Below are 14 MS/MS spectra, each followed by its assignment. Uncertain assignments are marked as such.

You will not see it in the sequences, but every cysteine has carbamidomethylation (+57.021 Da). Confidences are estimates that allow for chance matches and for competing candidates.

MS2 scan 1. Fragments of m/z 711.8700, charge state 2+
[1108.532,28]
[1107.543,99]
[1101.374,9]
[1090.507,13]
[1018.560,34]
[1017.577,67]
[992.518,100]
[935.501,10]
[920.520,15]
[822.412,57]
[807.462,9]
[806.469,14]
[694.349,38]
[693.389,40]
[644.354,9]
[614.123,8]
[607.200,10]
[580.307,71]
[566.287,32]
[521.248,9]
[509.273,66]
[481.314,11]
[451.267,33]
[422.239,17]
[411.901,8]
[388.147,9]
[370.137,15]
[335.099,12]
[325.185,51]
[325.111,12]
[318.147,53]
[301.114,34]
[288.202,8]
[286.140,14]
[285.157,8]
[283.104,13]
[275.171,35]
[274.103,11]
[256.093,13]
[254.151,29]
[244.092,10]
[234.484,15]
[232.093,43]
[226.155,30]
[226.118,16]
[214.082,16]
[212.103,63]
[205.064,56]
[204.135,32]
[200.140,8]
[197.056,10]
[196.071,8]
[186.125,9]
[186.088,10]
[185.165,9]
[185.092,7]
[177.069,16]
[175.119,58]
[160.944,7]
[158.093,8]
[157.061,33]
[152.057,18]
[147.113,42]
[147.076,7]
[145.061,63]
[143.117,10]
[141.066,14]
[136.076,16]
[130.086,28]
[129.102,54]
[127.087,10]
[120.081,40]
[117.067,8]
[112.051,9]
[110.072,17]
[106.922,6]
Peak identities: 147.113 [y1 +K], 204.135 [y2 +G], 275.171 [y3 +A], 422.239 [y4 +F], 509.273 [y5 +S], 580.307 [y6 +A], 693.389 [y7 +L], 806.469 [y8 +I], 920.520 [y9 +N], 1017.577 [y10 +P], 145.061 [b2 +SG], 232.093 [b3 +S], 129.102 [y1-H2O], 130.086 [y1-NH3], 186.125 [y2-H2O], 214.082 [b3-H2O], 301.114 [b4-H2O], 388.147 [b5-H2O], 117.067 [a2], 325.185 [internal-PNI], 120.081 [imm(F)]
Proposed peptide: SGSSSPNILASFAGK (highly likely, 90%)

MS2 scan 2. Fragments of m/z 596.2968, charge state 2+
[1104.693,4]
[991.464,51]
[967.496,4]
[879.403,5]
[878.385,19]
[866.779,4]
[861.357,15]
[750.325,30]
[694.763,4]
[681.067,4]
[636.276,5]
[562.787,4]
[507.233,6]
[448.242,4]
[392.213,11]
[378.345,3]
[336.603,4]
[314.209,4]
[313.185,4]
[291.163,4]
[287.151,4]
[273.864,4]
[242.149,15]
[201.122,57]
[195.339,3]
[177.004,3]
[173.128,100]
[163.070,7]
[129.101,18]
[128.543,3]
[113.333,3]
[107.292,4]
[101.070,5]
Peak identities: 163.070 [y2 +SG], 291.163 [y3 +K], 392.213 [y4 +T], 507.233 [y5 +D], 636.276 [y6 +E], 750.325 [y7 +N], 878.385 [y8 +Q], 991.464 [y9 +L], 201.122 [b2 +TV], 314.209 [b3 +L], 861.357 [y8-NH3], 173.128 [a2], 242.149 [internal-LQ], 101.070 [imm(Q)]
Proposed peptide: TVLQNEDTKSG (almost certain, 99%)

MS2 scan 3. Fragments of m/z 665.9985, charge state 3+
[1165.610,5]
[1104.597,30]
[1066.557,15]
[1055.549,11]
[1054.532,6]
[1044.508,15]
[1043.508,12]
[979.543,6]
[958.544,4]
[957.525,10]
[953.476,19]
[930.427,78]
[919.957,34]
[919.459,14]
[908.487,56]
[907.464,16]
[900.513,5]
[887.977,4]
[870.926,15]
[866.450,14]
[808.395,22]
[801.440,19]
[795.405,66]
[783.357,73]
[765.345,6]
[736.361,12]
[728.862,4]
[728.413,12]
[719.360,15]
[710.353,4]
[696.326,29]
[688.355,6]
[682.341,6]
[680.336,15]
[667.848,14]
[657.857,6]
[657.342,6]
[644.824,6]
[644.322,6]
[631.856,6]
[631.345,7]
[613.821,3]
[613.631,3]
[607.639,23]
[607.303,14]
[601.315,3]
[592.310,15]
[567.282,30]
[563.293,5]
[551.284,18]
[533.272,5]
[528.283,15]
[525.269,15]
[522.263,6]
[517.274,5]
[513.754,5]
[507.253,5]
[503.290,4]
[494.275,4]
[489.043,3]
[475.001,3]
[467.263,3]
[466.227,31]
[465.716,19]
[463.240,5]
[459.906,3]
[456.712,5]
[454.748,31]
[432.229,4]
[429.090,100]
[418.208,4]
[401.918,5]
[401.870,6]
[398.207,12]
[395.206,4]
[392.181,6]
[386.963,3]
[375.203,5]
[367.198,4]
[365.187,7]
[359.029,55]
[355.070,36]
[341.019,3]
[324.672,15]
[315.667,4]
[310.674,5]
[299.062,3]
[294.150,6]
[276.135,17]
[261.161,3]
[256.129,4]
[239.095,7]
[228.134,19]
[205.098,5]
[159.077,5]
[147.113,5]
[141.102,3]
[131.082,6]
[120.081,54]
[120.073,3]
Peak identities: 147.113 [y1 +K], 294.150 [y2 +M[Oxidation]], 365.187 [y3 +A], 567.282 [y5 +TT], 696.326 [y6 +E], 783.357 [y7 +S], 392.181 [y7++], 930.427 [y8 +F], 465.716 [y8++], 1043.508 [y9 +L], 522.263 [y9++], 644.322 [y11++ +PF], 736.361 [y13++ +PS], 870.926 [y16++ +PTA], 919.459 [y17++ +P], 159.077 [b2 +SA], 256.129 [b3 +P], 525.269 [b6 +PTA], 953.476 [b10], 1066.557 [b11 +L], 719.360 [y7-CH4SO], 765.345 [y7-H2O], 456.712 [y8-H2O++], 507.253 [b6-H2O], 131.082 [a2], 228.134 [a3], 367.198 [internal-APPT], 551.284 [internal-PPTAPS], 120.081 [imm(F)], 644.824 [y11++ iso1], 1044.508 [y9 iso1]
Proposed peptide: SAPPTAPSPFLFSETTAM[Oxidation]K (almost certain, 99%)

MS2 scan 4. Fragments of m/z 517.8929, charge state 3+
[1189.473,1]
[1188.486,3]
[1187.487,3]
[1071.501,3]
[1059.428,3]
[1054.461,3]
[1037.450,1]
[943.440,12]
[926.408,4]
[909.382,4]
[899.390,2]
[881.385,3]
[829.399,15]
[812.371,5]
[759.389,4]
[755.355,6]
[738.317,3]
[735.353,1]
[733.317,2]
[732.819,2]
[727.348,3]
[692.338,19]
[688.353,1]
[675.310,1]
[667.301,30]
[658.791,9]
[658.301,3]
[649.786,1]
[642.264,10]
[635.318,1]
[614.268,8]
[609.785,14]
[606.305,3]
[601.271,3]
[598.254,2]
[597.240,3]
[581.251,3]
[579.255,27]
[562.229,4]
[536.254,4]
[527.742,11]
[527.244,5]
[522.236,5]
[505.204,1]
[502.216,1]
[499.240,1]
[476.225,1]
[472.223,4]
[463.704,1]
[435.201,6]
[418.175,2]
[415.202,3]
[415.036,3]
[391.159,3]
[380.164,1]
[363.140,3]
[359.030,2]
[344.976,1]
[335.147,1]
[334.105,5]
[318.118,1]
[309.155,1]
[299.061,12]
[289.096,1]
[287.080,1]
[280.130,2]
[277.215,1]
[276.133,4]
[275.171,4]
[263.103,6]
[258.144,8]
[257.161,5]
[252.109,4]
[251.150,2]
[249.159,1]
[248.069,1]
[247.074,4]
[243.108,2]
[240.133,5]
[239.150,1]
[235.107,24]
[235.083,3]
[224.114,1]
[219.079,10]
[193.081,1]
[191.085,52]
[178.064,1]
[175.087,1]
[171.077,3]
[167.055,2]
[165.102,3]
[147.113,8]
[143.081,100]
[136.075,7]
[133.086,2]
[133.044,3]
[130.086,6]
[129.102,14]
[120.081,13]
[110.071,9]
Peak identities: 147.113 [y1 +K], 275.171 [y2 +Q], 435.201 [y3 +C], 522.236 [y4 +S], 579.255 [y5 +G], 692.338 [y6 +L], 829.399 [y7 +H], 415.202 [y7++], 943.440 [y8 +N], 472.223 [y8++], 1071.501 [y9 +Q], 536.254 [y9++], 609.785 [y10++ +F], 667.301 [y11++ +D], 732.819 [y12++ +M], 219.079 [b2 +SM], 334.105 [b3 +D], 129.102 [y1-H2O], 130.086 [y1-NH3], 257.161 [y2-H2O], 258.144 [y2-NH3], 418.175 [y3-NH3], 505.204 [y4-NH3], 562.229 [y5-NH3], 675.310 [y6-NH3], 812.371 [y7-NH3], 926.408 [y8-NH3], 527.244 [y9-H2O++], 527.742 [y9-NH3++], 601.271 [y10-NH3++], 658.301 [y11-H2O++], 658.791 [y11-NH3++], 191.085 [a2], 224.114 [internal-NH-CO], 235.107 [internal-DF-CO], 243.108 [internal-QN], 247.074 [internal-MD], 248.069 [internal-SC], 251.150 [internal-HL], 252.109 [internal-NH], 263.103 [internal-DF], 276.133 [internal-FQ], 289.096 [internal-CQ], 380.164 [internal-QNH], 391.159 [internal-DFQ], 110.071 [imm(H)], 120.081 [imm(F)], 133.044 [imm(C(cam))], 733.317 [y12++ iso1]
Proposed peptide: SMDFQNHLGSCQK (almost certain, 99%)

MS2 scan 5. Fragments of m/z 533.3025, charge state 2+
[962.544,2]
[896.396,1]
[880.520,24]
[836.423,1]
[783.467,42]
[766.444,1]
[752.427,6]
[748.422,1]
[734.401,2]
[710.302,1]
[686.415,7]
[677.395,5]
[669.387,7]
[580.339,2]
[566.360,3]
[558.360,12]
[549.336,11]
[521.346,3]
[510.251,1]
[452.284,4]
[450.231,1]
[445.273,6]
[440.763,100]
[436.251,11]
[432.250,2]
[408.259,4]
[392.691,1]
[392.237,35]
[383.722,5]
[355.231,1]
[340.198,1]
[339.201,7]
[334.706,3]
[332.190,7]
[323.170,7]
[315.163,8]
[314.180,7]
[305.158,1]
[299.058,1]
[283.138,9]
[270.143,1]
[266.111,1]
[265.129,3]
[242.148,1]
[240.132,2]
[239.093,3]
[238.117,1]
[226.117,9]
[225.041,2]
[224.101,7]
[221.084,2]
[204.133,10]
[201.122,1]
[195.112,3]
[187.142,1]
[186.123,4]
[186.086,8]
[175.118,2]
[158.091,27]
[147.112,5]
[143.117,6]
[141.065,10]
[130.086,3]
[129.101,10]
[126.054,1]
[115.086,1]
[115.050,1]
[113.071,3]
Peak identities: 147.112 [y1 +K], 204.133 [y2 +G], 332.190 [y3 +Q], 445.273 [y4 +I], 558.360 [y5 +L], 686.415 [y6 +Q], 783.467 [y7 +P], 392.237 [y7++], 880.520 [y8 +P], 440.763 [y8++], 186.086 [b2 +NA], 283.138 [b3 +P], 129.101 [y1-H2O], 130.086 [y1-NH3], 186.123 [y2-H2O], 314.180 [y3-H2O], 315.163 [y3-NH3], 669.387 [y6-NH3], 766.444 [y7-NH3], 383.722 [y7-NH3++], 432.250 [y8-NH3++], 265.129 [b3-H2O], 266.111 [b3-NH3], 158.091 [a2], 195.112 [internal-PP], 226.117 [internal-PQ], 242.148 [internal-QL], 323.170 [internal-PPQ], 339.201 [internal-PQL], 355.231 [internal-QLI], 436.251 [internal-PPQL], 452.284 [internal-PQLI], 549.336 [internal-PPQLI], 580.339 [internal-PQLIQ], 677.395 [internal-PPQLIQ]
Proposed peptide: NAPPQLIQGK (almost certain, 99%)

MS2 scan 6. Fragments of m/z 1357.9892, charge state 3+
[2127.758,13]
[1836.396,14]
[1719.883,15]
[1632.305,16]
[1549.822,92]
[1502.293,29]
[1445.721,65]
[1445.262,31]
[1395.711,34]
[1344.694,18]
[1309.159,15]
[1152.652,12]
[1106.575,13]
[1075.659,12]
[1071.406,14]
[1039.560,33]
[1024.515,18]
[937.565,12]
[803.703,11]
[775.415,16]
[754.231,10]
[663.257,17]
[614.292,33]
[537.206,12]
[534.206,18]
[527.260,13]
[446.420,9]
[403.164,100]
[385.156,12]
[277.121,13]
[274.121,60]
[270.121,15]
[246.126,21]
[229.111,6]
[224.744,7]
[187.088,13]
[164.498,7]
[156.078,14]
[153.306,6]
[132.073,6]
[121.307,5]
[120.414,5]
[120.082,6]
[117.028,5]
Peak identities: 156.078 [y1 +H], 270.121 [y2 +N], 527.260 [y5 +GSL], 614.292 [y6 +S], 1039.560 [y10], 1152.652 [y11 +I], 1549.822 [y14 +PYH], 775.415 [y14++], 274.121 [b2 +SW], 403.164 [b3 +E], 534.206 [b4 +M], 385.156 [b3-H2O], 246.126 [a2], 277.121 [internal-FE], 537.206 [internal-EMFE], 120.082 [imm(F)]
Proposed peptide: SWEMFEEMITTAEEFYQSLGIPYHIVNIVSGSLNH (highly likely, 90%)

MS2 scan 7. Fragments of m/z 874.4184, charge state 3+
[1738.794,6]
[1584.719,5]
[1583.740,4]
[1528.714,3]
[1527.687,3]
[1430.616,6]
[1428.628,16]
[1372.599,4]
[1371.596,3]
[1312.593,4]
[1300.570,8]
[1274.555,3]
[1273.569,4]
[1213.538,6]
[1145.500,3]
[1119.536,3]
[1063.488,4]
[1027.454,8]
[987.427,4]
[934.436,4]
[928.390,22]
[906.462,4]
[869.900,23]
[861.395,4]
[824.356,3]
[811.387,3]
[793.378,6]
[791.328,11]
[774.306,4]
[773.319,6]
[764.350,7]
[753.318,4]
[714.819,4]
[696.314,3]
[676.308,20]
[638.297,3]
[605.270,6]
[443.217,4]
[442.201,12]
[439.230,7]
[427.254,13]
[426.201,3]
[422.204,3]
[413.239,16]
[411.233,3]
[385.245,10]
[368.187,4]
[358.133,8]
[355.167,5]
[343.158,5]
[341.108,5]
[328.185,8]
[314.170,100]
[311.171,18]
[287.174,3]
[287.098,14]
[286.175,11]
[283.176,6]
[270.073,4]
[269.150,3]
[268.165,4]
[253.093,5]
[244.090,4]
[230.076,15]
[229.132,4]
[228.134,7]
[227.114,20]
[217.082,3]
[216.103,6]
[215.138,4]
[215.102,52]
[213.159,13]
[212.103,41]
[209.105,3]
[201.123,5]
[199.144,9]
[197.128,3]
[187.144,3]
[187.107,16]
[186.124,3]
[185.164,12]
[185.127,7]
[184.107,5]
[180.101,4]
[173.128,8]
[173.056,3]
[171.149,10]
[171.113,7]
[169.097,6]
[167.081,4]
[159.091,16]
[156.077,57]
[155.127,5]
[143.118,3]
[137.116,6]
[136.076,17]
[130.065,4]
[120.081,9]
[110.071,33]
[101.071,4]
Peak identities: 156.077 [y1 +H], 227.114 [y2 +A], 442.201 [y4 +SQ], 605.270 [y5 +Y], 676.308 [y6 +A], 791.328 [y7 +D], 928.390 [y8 +H], 1027.454 [y9 +V], 1213.538 [y10 +W], 1300.570 [y11 +S], 1371.596 [y12 +A], 1428.628 [y13 +G], 714.819 [y13++], 1527.687 [y14 +V], 764.350 [y14++], 1738.794 [y16 +PN], 869.900 [y16++], 215.102 [b2 +VD], 314.170 [b3 +V], 413.239 [b4 +V], 209.105 [y2-H2O], 773.319 [y7-H2O], 774.306 [y7-NH3], 861.395 [y16-NH3++], 187.107 [a2], 286.175 [a3], 385.245 [a4], 169.097 [internal-AP], 171.149 [internal-VV-CO], 173.056 [internal-DG], 184.107 [internal-PN-CO], 185.164 [internal-VL-CO], 199.144 [internal-VV], 212.103 [internal-PN], 213.159 [internal-VL], 228.134 [internal-LN], 230.076 [internal-ND], 244.090 [internal-DGA], 253.093 [internal-HD], 287.098 [internal-NDG], 311.171 [internal-PNV], 343.158 [internal-LND], 358.133 [internal-NDGA], 427.254 [internal-DVVL], 439.230 [internal-PNVGA], 101.071 [imm(Q)], 110.071 [imm(H)], 136.076 [imm(Y)], 159.091 [imm(W)], 1372.599 [y12 iso1]
Proposed peptide: VDVVLNDGAPNVGASWVHDAYSQAH (almost certain, 99%)

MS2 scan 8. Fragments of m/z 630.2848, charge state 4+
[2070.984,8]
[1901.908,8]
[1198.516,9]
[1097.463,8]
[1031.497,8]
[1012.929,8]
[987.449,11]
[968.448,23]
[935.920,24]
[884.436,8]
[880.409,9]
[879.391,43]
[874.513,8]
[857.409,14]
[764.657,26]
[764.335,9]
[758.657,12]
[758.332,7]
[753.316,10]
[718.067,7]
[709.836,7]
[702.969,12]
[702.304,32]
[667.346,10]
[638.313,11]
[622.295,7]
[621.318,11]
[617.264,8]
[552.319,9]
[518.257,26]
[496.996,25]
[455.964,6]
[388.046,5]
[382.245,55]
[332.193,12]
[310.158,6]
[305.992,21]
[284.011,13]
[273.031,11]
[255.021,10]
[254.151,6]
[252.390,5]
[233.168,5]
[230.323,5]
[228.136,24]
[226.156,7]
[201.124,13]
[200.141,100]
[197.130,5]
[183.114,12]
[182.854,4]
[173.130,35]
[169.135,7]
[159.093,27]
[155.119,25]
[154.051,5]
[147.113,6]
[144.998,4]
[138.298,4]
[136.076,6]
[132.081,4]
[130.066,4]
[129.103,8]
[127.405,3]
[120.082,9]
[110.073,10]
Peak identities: 552.319 [y4], 667.346 [y5 +D], 968.448 [y8 +ADD], 935.920 [y16++], 702.304 [y18+++ +SM[Oxidation]], 764.335 [y19+++ +W], 228.136 [b2 +NL], 879.391 [y7-H2O], 200.141 [a2], 110.073 [imm(H)], 136.076 [imm(Y)], 159.093 [imm(W)]
Proposed peptide: NLWSM[Oxidation]PHDVSHTEADDDRTLY (highly likely, 90%)

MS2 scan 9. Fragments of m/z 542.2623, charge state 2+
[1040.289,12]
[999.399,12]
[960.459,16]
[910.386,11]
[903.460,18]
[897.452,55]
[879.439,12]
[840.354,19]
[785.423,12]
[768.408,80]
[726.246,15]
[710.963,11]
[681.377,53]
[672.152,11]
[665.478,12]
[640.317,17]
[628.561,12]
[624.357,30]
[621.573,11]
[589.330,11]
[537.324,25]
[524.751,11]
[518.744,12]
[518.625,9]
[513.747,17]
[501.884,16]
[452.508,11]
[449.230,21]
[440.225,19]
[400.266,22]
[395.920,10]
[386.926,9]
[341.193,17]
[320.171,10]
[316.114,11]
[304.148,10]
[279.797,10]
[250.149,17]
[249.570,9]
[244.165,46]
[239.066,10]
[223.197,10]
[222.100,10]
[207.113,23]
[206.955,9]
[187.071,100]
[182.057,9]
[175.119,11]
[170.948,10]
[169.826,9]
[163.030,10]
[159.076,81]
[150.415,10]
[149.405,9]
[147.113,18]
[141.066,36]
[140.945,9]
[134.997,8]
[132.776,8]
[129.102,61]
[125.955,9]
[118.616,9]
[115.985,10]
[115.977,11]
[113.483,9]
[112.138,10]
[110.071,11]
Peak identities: 147.113 [y1 +K], 244.165 [y2 +P], 400.266 [y3 +R], 537.324 [y4 +H], 624.357 [y5 +S], 681.377 [y6 +G], 341.193 [y6++], 768.408 [y7 +S], 897.452 [y8 +E], 449.230 [y8++], 513.747 [y9++ +E], 187.071 [b2 +GE], 316.114 [b3 +E], 840.354 [b8], 129.102 [y1-H2O], 879.439 [y8-H2O], 440.225 [y8-H2O++], 159.076 [a2], 110.071 [imm(H)]
Proposed peptide: GEESGSHRPK (almost certain, 99%)

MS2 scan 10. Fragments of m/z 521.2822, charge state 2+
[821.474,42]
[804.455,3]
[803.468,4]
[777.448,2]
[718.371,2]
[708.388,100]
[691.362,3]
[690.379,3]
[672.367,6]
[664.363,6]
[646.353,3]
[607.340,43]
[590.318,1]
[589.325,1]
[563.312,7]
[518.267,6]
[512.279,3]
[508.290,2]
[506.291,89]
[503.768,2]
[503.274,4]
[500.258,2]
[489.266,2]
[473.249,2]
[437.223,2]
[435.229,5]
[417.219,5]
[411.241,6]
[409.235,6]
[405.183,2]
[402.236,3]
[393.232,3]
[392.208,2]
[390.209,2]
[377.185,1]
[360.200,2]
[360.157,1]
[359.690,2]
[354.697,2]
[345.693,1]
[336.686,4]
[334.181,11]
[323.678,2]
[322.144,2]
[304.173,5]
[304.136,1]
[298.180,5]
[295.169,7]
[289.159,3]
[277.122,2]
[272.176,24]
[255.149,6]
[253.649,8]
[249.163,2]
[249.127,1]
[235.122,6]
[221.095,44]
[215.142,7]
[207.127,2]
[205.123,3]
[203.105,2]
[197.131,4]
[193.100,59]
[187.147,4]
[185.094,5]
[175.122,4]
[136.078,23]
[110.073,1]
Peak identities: 175.122 [y1 +R], 272.176 [y2 +P], 409.235 [y3 +H], 506.291 [y4 +P], 253.649 [y4++], 607.340 [y5 +T], 304.173 [y5++], 708.388 [y6 +T], 354.697 [y6++], 821.474 [y7 +L], 411.241 [y7++], 221.095 [b2 +GY], 334.181 [b3 +L], 435.229 [b4 +T], 255.149 [y2-NH3], 392.208 [y3-NH3], 489.266 [y4-NH3], 589.325 [y5-H2O], 590.318 [y5-NH3], 295.169 [y5-H2O++], 690.379 [y6-H2O], 691.362 [y6-NH3], 345.693 [y6-H2O++], 803.468 [y7-H2O], 804.455 [y7-NH3], 402.236 [y7-H2O++], 417.219 [b4-H2O], 518.267 [b5-H2O], 193.100 [a2], 512.279 [parent-H2O++], 185.094 [internal-TT-H2O], 187.147 [internal-LT-CO], 197.131 [internal-LT-H2O], 203.105 [internal-TT], 207.127 [internal-PH-CO], 215.142 [internal-LT], 235.122 [internal-PH], 437.223 [internal-TTPH], 110.073 [imm(H)], 136.078 [imm(Y)]
Proposed peptide: GYLTTPHPR (almost certain, 99%)

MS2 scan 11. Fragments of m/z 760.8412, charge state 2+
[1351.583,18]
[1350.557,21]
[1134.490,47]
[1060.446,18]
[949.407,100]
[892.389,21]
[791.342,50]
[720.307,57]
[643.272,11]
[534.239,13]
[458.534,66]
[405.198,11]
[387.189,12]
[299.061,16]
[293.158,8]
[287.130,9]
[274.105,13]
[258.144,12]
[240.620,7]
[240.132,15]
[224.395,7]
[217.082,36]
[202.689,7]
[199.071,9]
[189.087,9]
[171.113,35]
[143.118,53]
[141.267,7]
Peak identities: 405.198 [y3 +EEK], 534.239 [y4 +E], 720.307 [y6 +GE], 791.342 [y7 +A], 892.389 [y8 +T], 949.407 [y9 +G], 1134.490 [y11 +GQ], 1350.557 [y13 +SE], 171.113 [b2 +GI], 258.144 [b3 +S], 387.189 [b4 +E], 1060.446 [y10-NH3], 240.132 [b3-H2O], 143.118 [a2], 189.087 [internal-SE-CO], 199.071 [internal-SE-H2O], 217.082 [internal-SE], 274.105 [internal-SEG]
Proposed peptide: GISEGQGTAGEEEEK (almost certain, 99%)

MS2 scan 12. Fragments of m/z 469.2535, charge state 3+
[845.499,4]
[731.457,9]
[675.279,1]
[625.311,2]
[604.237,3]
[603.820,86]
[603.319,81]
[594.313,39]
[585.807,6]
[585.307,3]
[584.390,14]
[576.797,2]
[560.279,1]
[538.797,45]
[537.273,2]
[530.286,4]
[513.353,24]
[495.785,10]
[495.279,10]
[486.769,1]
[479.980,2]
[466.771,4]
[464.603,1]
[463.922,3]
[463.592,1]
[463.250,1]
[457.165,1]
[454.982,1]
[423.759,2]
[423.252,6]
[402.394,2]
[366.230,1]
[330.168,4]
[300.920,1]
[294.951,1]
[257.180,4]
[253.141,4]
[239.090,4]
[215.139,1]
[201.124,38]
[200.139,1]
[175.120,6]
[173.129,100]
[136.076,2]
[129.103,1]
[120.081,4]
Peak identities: 513.353 [y5], 257.180 [y5++], 584.390 [y6 +A], 731.457 [y7 +F], 366.230 [y7++], 845.499 [y8 +N], 423.252 [y8++], 466.771 [y9++ +S], 495.279 [y10++ +G], 538.797 [y11++ +S], 603.319 [y12++ +E], 201.124 [b2 +SL], 330.168 [b3 +E], 200.139 [y4-NH3++], 486.769 [y10-NH3++], 530.286 [y11-NH3++], 594.313 [y12-H2O++], 173.129 [a2], 463.250 [parent-H2O+++], 120.081 [imm(F)], 495.785 [y10++ iso1], 603.820 [y12++ iso1]
Proposed peptide: SLESGSNFAPLKVG (highly likely, 90%)

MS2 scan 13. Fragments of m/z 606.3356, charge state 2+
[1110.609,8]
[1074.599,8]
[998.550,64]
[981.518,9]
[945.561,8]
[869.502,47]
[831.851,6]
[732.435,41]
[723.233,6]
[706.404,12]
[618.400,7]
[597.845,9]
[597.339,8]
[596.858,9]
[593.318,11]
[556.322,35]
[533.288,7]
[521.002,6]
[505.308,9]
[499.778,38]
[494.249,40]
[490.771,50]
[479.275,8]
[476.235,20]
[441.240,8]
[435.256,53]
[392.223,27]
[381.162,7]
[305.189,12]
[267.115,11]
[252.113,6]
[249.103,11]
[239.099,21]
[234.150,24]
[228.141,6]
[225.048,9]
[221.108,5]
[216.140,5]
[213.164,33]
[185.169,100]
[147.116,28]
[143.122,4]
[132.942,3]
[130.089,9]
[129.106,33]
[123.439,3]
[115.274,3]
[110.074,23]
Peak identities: 234.150 [y2 +SK], 505.308 [y5 +LSA], 732.435 [y7 +NL], 981.518 [y9-NH3], 490.771 [y9-H2O++], 597.339 [parent-NH3++], 597.845 [parent-NH3++ iso1]
Proposed peptide: VIEHNLLSASK via the M+1 peak (about even, 45%) / VIEHN[Deamidated]LLSASK (about even, 40%)
Deamidation and a 13C precursor both add about 1 Da.

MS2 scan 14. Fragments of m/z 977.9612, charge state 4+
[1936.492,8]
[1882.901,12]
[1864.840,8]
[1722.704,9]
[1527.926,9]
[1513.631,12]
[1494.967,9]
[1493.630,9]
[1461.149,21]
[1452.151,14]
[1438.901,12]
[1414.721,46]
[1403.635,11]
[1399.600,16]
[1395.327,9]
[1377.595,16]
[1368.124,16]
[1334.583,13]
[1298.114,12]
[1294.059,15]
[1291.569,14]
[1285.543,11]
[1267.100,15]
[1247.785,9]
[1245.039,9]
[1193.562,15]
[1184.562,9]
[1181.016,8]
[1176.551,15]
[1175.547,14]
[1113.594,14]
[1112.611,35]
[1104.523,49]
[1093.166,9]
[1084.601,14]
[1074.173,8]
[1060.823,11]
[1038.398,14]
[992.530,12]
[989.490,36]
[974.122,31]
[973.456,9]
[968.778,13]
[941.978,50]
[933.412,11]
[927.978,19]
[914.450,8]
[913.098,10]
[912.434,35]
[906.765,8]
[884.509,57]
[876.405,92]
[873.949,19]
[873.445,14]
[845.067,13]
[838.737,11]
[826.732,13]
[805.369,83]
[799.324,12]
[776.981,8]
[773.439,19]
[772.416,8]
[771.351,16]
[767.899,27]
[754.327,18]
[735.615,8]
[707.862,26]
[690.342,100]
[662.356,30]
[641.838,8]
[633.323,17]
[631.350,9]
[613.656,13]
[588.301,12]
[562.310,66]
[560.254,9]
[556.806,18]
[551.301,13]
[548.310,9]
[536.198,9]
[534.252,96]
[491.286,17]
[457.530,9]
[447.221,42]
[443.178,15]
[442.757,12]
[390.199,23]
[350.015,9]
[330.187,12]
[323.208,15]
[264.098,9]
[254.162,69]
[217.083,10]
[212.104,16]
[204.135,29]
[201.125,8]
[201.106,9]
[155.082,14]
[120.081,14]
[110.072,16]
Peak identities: 204.135 [y2 +GK], 390.199 [y4 +GE], 447.221 [y5 +G], 534.252 [y6 +S], 633.323 [y7 +V], 690.342 [y8 +G], 805.369 [y9 +D], 876.405 [y10 +A], 989.490 [y11 +L], 1104.523 [y12 +D], 1175.547 [y13 +A], 1245.039 [y26++], 254.162 [b2 +PR], 562.310 [b5 +PPN], 330.187 [b6++ +P], 884.509 [b8 +PK], 442.757 [b8++], 491.286 [b9++ +P], 1112.611 [b10 +M], 556.806 [b10++], 662.356 [b12++ +PN], 767.899 [b14++ +PN], 873.445 [b16++ +PN], 941.978 [b17++ +H], 974.122 [b28+++], 754.327 [y16-NH3++], 1184.562 [b23-NH3++], 1452.151 [b28-NH3++], 973.456 [parent-H2O++++], 212.104 [internal-PN], 323.208 [internal-PPK], 551.301 [internal-PPKPM], 560.254 [internal-PNPNH], 110.072 [imm(H)], 120.081 [imm(F)], 873.949 [b16++ iso1], 1176.551 [y13 iso1]
Proposed peptide: PRPPNPPKPMPNPNPNHPSSSGSFSDADLADGVSGGEGK (almost certain, 99%)

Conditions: Material from Homo sapiens was analysed. Which fragmentation method? HCD.